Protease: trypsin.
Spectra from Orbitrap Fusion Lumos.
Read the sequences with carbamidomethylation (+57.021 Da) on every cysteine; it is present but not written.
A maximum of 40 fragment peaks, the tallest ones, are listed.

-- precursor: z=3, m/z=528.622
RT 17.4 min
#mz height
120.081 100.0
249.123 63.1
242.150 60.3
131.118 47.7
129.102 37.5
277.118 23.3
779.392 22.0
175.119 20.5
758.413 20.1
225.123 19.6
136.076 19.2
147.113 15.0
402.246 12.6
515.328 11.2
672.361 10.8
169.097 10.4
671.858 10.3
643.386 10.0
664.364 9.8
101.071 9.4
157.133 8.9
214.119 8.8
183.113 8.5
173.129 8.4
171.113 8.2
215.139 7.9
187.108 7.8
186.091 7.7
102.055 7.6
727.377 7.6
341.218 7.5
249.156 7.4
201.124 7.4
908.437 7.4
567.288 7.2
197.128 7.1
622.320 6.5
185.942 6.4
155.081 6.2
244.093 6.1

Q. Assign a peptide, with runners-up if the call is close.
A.
1) LQVNDQKDQLNLR: 99%

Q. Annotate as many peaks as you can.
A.
Q immonium	101.07
y1	175.12
b2-NH3	225.12
b2	242.15
b3	341.22
y3	402.25
y4	515.33
y10++	622.32
y5	643.39
y11++	671.86
y11++ isotope	672.36
y12-NH3++	727.38
y6	758.41

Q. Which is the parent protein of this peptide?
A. Cingulin (cgn, Q9PTD7), residues 1264 to 1276 (shared; other genes: 3).

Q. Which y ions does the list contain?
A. y1, y3, y4, y5, y6, y10 and y11.

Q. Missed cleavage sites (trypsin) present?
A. 1, namely after K7.

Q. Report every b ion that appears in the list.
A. b2 and b3.